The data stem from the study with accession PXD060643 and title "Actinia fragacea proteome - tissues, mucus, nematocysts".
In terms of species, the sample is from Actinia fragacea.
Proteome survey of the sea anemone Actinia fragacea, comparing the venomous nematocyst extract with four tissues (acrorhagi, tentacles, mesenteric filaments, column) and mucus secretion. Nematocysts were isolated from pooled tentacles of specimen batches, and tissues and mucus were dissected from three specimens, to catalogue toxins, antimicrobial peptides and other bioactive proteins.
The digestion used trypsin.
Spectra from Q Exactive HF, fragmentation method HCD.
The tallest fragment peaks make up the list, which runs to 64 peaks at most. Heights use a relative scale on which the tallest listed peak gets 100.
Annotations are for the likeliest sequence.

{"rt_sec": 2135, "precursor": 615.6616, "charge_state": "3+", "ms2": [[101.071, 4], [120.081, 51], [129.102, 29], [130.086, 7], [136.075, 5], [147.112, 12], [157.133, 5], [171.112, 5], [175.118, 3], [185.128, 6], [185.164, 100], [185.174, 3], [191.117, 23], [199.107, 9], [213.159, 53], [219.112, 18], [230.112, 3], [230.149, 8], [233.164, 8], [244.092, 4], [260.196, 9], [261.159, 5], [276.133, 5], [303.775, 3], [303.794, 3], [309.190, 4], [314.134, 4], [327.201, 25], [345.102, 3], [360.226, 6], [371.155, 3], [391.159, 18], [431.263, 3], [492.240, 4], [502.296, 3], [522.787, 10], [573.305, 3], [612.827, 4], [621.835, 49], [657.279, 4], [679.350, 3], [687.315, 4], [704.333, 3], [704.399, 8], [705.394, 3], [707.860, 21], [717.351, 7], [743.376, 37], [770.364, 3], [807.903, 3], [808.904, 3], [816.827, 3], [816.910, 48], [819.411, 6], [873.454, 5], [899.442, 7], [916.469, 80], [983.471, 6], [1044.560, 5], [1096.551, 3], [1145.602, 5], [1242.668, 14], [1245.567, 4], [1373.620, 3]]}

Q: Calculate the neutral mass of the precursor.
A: The value is 1843.963 Da, the product of (m/z − 1.00728) and 3.

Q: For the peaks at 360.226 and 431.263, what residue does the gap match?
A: For a gap of 71.037, the match is alanine (A), with residue mass 71.037.

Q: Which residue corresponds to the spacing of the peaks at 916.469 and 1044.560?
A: For a gap of 128.091, the match is lysine (K), with residue mass 128.095.

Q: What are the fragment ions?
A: 147.112 (y1), 260.196 (y2), 502.296 (y4), 819.411 (y7), 916.469 (y8), 1044.560 (y9), 522.787 (y9++), 1145.602 (y10), 573.305 (y10++), 1242.668 (y11), 621.835 (y11++), 679.350 (y12++), 707.860 (y13++), 743.376 (y14++), 816.910 (y15++), 873.454 (y16++), 213.159 (b2), 360.226 (b3), 431.263 (b4), 129.102 (y1-H2O), 130.086 (y1-NH3), 899.442 (y8-NH3), 807.903 (y15-H2O++), 185.164 (a2), 171.112 (internal PT-CO), 191.117 (internal FA-CO), 199.107 (internal PT), 219.112 (internal FA), 230.149 (internal TK), 233.164 (internal LF-CO), 244.092 (internal AGD), 261.159 (internal LF), 276.133 (internal FAG), 309.190 (internal PTK-H2O), 314.134 (internal DPT), 327.201 (internal PTK), 371.155 (internal GDPT), 391.159 (internal FAGD), 657.279 (internal PDTTNQ), 101.071 (immonium Q), 120.081 (immonium F)

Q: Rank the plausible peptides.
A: VLFAGDPTKPDTTNQIK - 99%

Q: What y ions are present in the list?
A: y1, y2, y4, y7, y8, y9, y10, y11, y12, y13, y14, y15 and y16.

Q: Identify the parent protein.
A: Uncharacterized protein LOC116291022 (LOC116291022, A0A6P8HMX1, Actinia tenebrosa), residues 73 to 89.